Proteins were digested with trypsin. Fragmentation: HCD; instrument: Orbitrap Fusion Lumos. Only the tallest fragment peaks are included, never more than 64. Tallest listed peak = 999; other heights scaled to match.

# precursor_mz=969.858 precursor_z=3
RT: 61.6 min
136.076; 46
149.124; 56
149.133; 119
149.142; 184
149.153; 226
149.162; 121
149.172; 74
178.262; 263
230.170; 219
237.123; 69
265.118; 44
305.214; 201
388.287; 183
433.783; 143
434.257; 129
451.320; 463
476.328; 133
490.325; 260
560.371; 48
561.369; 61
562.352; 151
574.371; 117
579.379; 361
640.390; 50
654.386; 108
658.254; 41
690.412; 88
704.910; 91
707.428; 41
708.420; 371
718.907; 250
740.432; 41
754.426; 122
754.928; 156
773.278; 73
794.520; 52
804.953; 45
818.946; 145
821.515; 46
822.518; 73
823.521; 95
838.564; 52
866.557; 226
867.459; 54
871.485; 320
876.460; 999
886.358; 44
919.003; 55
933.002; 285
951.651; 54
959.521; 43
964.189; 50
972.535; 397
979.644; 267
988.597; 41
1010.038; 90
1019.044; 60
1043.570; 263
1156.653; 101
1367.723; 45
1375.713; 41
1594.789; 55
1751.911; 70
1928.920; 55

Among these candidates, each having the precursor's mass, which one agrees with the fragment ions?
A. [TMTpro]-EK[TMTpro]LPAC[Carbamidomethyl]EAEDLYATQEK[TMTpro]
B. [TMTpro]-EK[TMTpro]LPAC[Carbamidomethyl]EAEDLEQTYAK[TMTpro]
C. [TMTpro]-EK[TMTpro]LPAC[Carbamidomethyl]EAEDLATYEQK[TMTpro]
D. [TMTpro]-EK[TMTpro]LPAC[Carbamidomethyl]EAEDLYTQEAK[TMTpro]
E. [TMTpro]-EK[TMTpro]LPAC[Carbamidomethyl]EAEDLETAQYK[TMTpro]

Candidate C: [TMTpro]-EK[TMTpro]LPAC[Carbamidomethyl]EAEDLATYEQK[TMTpro]. Ion types: b and y; matched: 18 for A, 17 for B, 22 for C, 17 for D and 17 for E.

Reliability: firm
Ion assignments: 136.076 = imm. Y, 237.123 = internal-TY-28, 265.118 = internal-TY, 305.214 = whole tag, 433.783 = b2^2, 434.257 = b1, 451.320 = y1, 490.325 = b3^2, 561.369 = y2-18, 562.352 = y2-17, 574.371 = b5^2, 579.379 = y2, 654.386 = b6^2, 658.254 = internal-PAC[Carbamidomethyl]EAE, 690.412 = y3-18, 708.420 = y3, 718.907 = b7^2, 754.426 = b8^2, 754.928 = b8^2 13C, 818.946 = b9^2, 838.564 = a2, 866.557 = b2, 867.459 = b10-18^2, 871.485 = y4, 876.460 = b10^2, 933.002 = b11^2, 951.651 = a3, 959.521 = b12-18^2, 964.189 = p-17^3, 972.535 = y5, 979.644 = b3, 1010.038 = b13-18^2, 1019.044 = b13^2, 1043.570 = y6, 1156.653 = y7, 1751.911 = b10, 1928.920 = y14